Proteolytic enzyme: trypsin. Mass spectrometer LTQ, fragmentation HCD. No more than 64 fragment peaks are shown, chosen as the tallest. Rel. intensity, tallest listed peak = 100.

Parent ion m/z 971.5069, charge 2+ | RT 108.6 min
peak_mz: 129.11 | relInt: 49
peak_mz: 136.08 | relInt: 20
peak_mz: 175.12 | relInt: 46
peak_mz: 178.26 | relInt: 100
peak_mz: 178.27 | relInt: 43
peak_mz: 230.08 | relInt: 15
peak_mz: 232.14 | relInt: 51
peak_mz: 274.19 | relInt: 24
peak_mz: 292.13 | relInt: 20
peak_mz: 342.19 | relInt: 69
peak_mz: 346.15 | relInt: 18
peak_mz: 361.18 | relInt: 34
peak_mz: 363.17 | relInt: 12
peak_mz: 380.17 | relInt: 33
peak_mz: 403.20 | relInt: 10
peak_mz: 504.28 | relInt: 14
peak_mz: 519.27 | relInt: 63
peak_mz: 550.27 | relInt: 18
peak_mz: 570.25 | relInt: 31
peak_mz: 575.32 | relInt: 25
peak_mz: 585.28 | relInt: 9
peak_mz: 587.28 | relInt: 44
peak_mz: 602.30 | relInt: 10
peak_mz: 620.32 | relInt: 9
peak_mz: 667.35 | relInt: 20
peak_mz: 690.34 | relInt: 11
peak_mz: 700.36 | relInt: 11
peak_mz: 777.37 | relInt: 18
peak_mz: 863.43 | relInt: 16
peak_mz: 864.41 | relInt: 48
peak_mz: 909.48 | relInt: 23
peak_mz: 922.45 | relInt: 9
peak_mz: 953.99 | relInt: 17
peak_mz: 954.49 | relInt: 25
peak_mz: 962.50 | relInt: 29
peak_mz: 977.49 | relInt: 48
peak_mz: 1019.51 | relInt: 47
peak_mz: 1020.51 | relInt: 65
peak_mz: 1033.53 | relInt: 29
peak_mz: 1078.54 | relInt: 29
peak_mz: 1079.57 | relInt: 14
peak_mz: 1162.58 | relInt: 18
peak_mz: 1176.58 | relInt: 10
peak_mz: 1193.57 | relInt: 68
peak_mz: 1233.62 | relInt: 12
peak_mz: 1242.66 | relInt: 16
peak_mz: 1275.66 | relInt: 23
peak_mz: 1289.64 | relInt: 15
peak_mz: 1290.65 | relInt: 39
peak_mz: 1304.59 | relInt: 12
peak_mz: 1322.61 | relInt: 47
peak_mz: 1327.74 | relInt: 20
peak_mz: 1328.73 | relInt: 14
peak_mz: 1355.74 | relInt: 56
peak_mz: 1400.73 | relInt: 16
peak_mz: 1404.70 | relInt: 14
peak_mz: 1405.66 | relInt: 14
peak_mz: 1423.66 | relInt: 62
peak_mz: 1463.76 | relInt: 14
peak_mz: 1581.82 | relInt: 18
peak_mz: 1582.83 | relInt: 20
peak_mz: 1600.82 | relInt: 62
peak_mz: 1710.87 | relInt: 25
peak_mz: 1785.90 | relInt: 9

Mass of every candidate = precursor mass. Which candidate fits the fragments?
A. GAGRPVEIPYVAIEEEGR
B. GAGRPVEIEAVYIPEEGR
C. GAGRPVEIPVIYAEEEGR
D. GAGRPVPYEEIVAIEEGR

B, GAGRPVEIEAVYIPEEGR.

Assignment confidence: very strong, 99%
Peaks accounted for: 136.08 is Y immonium; 175.12 is y_1+; 232.14 is y_2+; 342.19 is b_4+; 361.18 is y_3+; 570.25 is y_5-NH3+; 587.28 is y_5+; 667.35 is b_7+; 700.36 is y_6+; 863.43 is y_7+; 909.48 is b_9+; 962.50 is y_8+; 1033.53 is y_9+; 1162.58 is y_10+; 1242.66 is b_12+; 1275.66 is y_11+; 1327.74 is a_13+; 1355.74 is b_13+; 1404.70 is y_12+; 1581.82 is b_15+; 1582.83 is b_15+ isotope; 1600.82 is y_14+; 1710.87 is b_16+